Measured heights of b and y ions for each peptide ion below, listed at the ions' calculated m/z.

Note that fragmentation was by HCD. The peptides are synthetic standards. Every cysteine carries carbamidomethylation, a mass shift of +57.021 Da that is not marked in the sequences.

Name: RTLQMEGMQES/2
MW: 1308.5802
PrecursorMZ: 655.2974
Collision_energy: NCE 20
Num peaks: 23
106.050 23 y1
235.092 218 y2
258.156 24 b2
363.151 208 y3
371.240 83 b3
380.195 6 b6^2
408.705 57 b7^2
474.225 133 b8^2
494.192 32 y4
499.299 219 b4
538.255 359 b9^2
551.213 91 y5
602.776 999 b10^2
630.339 211 b5
680.256 76 y6
759.382 358 b6
811.296 80 y7
816.403 213 b7
939.355 26 y8
947.444 494 b8
1052.439 10 y9
1075.502 462 b9
1204.545 16 b10

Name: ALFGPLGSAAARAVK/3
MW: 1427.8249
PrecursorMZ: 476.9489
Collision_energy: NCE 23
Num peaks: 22
147.113 7 y1
185.128 155 b2
246.181 2 y2
317.218 1 y3
332.197 18 b3
343.719 1 y7^2
387.235 9 y8^2
389.218 14 b4
415.746 17 y9^2
472.288 4 y10^2
473.319 1 y4
520.814 157 y11^2
544.357 4 y5
549.325 338 y12^2
599.355 1 b6
615.394 6 y6
622.859 999 y13^2
679.401 13 y14^2
686.431 5 y7
773.463 6 y8
830.484 14 y9
943.568 2 y10

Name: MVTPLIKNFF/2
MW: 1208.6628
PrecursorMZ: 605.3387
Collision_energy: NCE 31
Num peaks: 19
166.086 235 y1
231.116 999 b2
313.155 74 y2
332.164 478 b3
391.234 32 y6^2
427.198 21 y3
439.760 652 y7^2
490.284 332 y8^2
522.799 5 b9^2
542.301 22 b5
555.293 389 y4
655.385 36 b6
668.377 301 y5
781.461 165 y6
878.513 810 y7
897.523 42 b8
979.561 245 y8
1044.591 36 b9
1078.630 18 y9

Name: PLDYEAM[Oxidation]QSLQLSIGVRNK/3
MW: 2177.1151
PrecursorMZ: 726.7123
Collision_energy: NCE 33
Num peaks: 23
147.113 157 y1
211.144 425 b2
261.156 52 y2
326.171 456 b3
387.235 61 y7^2
417.257 68 y3
489.234 76 b4
573.347 710 y5
618.277 195 b5
686.431 310 y6
689.314 318 b6
745.411 164 y13^2
773.463 999 y7
780.930 76 y14^2
836.349 181 b7
886.547 684 y8
926.983 55 y16^2
964.408 69 b8
984.496 310 y17^2
1014.605 512 y9
1051.440 79 b9
1127.690 163 y10
1214.722 195 y11

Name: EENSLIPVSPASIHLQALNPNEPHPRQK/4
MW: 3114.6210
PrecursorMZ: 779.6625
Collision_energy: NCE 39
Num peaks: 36
147.113 129 y1
259.092 358 b2
275.171 32 y2
333.196 32 y5^2
373.135 160 b3
381.722 125 y6^2
431.272 53 y3
460.167 171 b4
503.265 46 y8^2
528.325 827 y4
551.791 216 y9^2
573.251 128 b5
665.384 85 y5
700.873 41 y12^2
716.387 61 y19^3
745.398 137 y20^3
762.437 999 y6
764.903 39 y13^2
821.445 43 y14^2
882.457 47 b8
889.974 130 y15^2
891.480 164 y7
946.516 41 y16^2
1005.522 116 y8
1025.551 63 y18^2
1074.077 131 y19^2
1102.575 683 y9
1117.593 103 y20^2
1215.654 49 y22^2
1216.618 262 y10
1328.738 50 y24^2
1329.702 157 y11
1400.739 188 y12
1528.798 150 y13
1641.882 120 y14
1778.941 83 y15

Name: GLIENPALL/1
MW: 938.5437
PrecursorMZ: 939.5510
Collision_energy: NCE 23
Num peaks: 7
284.197 39 b3
413.276 999 y4
527.319 218 y5
624.335 69 b6
656.361 104 y6
695.372 427 b7
808.456 989 b8

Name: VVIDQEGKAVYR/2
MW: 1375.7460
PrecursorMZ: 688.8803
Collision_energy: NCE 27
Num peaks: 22
175.119 79 y1
199.144 399 b2
312.228 39 b3
338.182 85 y2
427.255 60 b4
437.251 62 y3
475.756 104 y8^2
508.288 147 y4
533.270 271 y9^2
555.314 31 b5
589.812 999 y10^2
636.383 24 y5
639.346 246 y11^2
684.356 43 b6
693.404 267 y6
822.447 229 y7
869.473 20 b8
940.510 34 b9
950.505 215 y8
1039.578 26 b10
1065.532 533 y9
1178.616 415 y10

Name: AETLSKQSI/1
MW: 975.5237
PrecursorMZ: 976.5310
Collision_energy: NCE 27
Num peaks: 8
302.135 284 b3
475.287 289 y4
502.251 457 b5
562.320 281 y5
630.346 249 b6
758.404 999 b7
776.451 326 y7
845.436 254 b8